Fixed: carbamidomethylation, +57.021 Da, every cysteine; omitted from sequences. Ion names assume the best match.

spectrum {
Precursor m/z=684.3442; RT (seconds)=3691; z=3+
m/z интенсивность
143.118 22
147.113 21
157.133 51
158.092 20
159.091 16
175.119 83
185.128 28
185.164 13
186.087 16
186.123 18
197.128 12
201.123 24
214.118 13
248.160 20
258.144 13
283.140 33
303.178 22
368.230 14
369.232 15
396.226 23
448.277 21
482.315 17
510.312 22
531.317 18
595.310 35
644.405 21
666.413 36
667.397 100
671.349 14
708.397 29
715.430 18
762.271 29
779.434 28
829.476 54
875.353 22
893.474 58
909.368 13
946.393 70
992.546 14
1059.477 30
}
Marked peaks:
946.393,b(8)
893.474,y(8)
829.476,y(8)-CH4SO
157.133,a(2)
595.310,y(5)
1059.477,b(9)
708.397,y(6)
779.434,y(7)
185.128,b(2)
448.277,y(4)
147.113,y(1)
248.160,y(2)
531.317,y(5)-CH4SO
715.430,y(7)-CH4SO
992.546,y(9)
Proposed peptide: ALKENDCDLVNAIM[Oxidation]SLTK
Chance of being right: 99%
Elemental formula: C85H147N23O31S2 | Calculated mass: 2050.0075 Da | Error: +1.6 ppm | Bonds covered: 10 of 17 | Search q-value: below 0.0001 | Protein match: NAC-A/B domain-containing protein (PTTT1_LOCUS22603, A0A8J9TLS6) | Position in protein: 172-189 | Species: Phaeodactylum tricornutum | Measured neutral mass: 2050.011 Da | Residues whose order the peaks leave open: A1-L2, K3-D8, S15-L16

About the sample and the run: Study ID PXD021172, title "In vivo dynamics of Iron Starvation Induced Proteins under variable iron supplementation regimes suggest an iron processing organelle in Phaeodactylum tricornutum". The sample was prepared from Phaeodactylum tricornutum. Sample conditions: material: cells. Protein cleavage by trypsin. Instrument for these spectra: Q Exactive Plus.